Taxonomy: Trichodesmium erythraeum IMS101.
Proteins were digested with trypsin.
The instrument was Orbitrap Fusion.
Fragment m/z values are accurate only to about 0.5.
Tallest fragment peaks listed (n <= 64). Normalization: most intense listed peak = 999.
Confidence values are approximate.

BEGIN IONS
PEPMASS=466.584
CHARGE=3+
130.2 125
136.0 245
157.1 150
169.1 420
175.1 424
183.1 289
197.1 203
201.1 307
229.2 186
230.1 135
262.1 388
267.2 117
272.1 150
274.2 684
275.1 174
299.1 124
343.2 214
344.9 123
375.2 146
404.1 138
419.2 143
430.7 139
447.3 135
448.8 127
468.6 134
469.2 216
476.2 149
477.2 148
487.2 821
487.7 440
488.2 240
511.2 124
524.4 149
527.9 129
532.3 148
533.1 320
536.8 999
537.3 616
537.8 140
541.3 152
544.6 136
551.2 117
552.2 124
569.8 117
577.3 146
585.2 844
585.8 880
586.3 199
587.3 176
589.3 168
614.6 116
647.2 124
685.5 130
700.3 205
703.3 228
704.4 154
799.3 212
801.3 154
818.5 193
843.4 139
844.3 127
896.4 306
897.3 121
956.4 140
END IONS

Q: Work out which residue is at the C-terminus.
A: Arginine, written R.

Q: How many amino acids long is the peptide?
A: 12 residues in total.

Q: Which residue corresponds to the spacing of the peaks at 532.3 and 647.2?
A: The match is aspartate (D): gap 114.9, residue mass 115.0.

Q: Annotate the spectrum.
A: y1 +R = 175.1, y2 +V = 274.2, y4 +EE = 532.3, y5 +D = 647.2, y7^2+ +GR = 430.7, y8^2+ +I = 487.2, y9^2+ +V = 536.8, y10^2+ +P = 585.8, b2 +LD = 229.2, y1-18 = 157.1, a2 = 201.1

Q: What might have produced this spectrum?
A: LDPVIGRDEEVR, probability 0.90; else LDPVIGRDDEIR, probability 0.10
More than one peptide fits the precursor and some of the fragments.

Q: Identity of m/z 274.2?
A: What appears at m/z 274.2 is y2, namely the last 2 residues (VR), charge 1+.

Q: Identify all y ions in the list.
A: y1, y2, y4, y5, y7, y8, y9 and y10.

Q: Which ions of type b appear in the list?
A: b2.